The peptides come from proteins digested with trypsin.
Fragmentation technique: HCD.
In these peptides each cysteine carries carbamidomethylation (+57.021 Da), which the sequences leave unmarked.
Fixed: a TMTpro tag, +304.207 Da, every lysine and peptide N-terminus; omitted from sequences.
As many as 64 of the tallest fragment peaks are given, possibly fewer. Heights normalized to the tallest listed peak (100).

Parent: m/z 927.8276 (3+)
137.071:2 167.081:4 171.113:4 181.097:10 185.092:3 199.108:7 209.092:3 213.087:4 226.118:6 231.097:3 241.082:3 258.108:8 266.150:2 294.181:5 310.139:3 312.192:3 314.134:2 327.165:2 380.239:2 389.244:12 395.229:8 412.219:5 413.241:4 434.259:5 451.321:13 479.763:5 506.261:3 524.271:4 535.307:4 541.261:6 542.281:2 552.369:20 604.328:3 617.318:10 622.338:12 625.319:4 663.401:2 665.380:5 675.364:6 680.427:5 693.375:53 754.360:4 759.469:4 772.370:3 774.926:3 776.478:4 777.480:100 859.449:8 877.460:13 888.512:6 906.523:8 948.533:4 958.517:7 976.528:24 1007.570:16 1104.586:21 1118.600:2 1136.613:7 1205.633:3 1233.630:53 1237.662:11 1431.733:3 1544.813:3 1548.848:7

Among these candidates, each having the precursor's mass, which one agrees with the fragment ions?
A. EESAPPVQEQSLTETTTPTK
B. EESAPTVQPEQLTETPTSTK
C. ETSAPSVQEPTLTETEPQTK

Answer: C
Matched b and y ions stand at 3 for A, 3 for B and 21 for C.

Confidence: 0.99
What each peak is: 167.08 = int. PS-H2O | 171.11 = int. PT-CO | 181.10 = int. PT-H2O | 185.09 = int. PS | 199.11 = int. PT | 213.09 = int. TE-H2O | 226.12 = int. PQ | 231.10 = int. TE | 258.11 = int. QE | 294.18 = int. PTL-H2O | 312.19 = int. PTL | 327.17 = int. PQT | 380.24 = y4-H2O^2 | 389.24 = y4^2 | 412.22 = int. PSVQ | 413.24 = int. PTLT | 434.26 = b1 | 451.32 = y1 | 535.31 = b2 | 541.26 = int. PSVQE | 542.28 = int. PTLTE | 552.37 = y2 | 604.33 = b3-H2O | 622.34 = b3 | 663.40 = y3-NH3 | 665.38 = a4 | 675.36 = b4-H2O | 680.43 = y3 | 693.38 = b4 | 759.47 = y4-H2O | 774.93 = y11^2 | 777.48 = y4 | 859.45 = b6-H2O | 877.46 = b6 | 888.51 = y5-H2O | 906.52 = y5 | 948.53 = a7 | 958.52 = b7-H2O | 976.53 = b7 | 1007.57 = y6 | 1104.59 = b8 | 1118.60 = y7-H2O | 1136.61 = y7 | 1205.63 = a9 | 1233.63 = b9 | 1237.66 = y8 | 1431.73 = b11 | 1544.81 = b12 | 1548.85 = y11